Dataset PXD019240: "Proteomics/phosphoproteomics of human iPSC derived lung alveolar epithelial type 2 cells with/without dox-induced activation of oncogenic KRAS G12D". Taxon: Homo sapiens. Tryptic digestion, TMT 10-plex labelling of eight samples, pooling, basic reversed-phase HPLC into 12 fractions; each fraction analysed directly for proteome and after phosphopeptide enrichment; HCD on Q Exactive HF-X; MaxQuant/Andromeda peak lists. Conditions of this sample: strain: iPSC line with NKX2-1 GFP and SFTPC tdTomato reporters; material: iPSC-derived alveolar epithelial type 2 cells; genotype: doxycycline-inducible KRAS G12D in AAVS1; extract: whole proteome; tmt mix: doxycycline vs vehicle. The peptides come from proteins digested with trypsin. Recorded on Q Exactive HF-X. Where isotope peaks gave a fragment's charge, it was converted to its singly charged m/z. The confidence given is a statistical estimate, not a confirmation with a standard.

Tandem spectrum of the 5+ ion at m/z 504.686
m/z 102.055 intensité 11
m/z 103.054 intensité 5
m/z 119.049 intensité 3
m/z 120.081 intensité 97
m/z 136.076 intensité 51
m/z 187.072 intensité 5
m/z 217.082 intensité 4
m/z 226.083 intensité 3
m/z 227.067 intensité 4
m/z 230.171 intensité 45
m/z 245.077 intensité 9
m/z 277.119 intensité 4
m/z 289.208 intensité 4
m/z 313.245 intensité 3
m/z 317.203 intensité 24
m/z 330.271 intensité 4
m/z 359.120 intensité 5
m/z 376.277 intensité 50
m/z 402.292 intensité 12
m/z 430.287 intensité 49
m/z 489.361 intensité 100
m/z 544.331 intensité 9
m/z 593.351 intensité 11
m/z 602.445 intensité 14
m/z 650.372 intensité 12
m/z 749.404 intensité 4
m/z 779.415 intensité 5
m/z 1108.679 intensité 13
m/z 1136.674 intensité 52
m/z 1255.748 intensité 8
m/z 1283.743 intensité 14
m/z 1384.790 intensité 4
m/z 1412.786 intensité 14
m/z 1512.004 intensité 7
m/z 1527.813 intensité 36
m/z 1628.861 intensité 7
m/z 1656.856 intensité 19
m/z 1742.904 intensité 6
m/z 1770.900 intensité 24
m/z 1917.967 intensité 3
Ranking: {"[+229.1629]-SIYGEK[+229.1629]FEDENFILK[+229.1629]": "99%"}
Mods: a TMT 6/10/11-plex tag on the N-terminus, a TMT 6/10/11-plex tag on K6 and a TMT 6/10/11-plex tag on K15; Calculated monoisotopic mass: 2518.3928 Da; Intensity explained: 97%; Backbone bonds with an ion: 14 of 14; Protein: Peptidyl-prolyl cis-trans isomerase A (PPIA, P62937); Location: 77-91; Taxon: Homo sapiens; Precursor neutral mass: 2518.394 Da; Residues the ladder does not order: none
Identified fragments:
m/z 102.055 intensité 11 imm E
m/z 103.054 intensité 5 ?
m/z 119.049 intensité 3 ?
m/z 120.081 intensité 97 imm F
m/z 136.076 intensité 51 imm Y
m/z 187.072 intensité 5 int(GE)
m/z 217.082 intensité 4 int(ED-CO)
m/z 226.083 intensité 3 ?
m/z 227.067 intensité 4 int(ED-H2O)
m/z 230.171 intensité 45 whole tag
m/z 245.077 intensité 9 int(ED)
m/z 277.119 intensité 4 int(FE)
m/z 289.208 intensité 4 a1
m/z 313.245 intensité 3 ?
m/z 317.203 intensité 24 b1
m/z 330.271 intensité 4 ?
m/z 359.120 intensité 5 int(DEN)
m/z 376.277 intensité 50 y1
m/z 402.292 intensité 12 a2
m/z 430.287 intensité 49 b2
m/z 489.361 intensité 100 y2
m/z 544.331 intensité 9 int(GEK[+229.1629])
m/z 593.351 intensité 11 b3
m/z 602.445 intensité 14 y3
m/z 650.372 intensité 12 b4
m/z 749.404 intensité 4 int(K[+229.1629]FED)
m/z 779.415 intensité 5 b5
m/z 1108.679 intensité 13 a6
m/z 1136.674 intensité 52 b6
m/z 1255.748 intensité 8 a7
m/z 1283.743 intensité 14 b7
m/z 1384.790 intensité 4 a8
m/z 1412.786 intensité 14 b8
m/z 1512.004 intensité 7 ?
m/z 1527.813 intensité 36 b9
m/z 1628.861 intensité 7 a10
m/z 1656.856 intensité 19 b10
m/z 1742.904 intensité 6 a11
m/z 1770.900 intensité 24 b11
m/z 1917.967 intensité 3 b12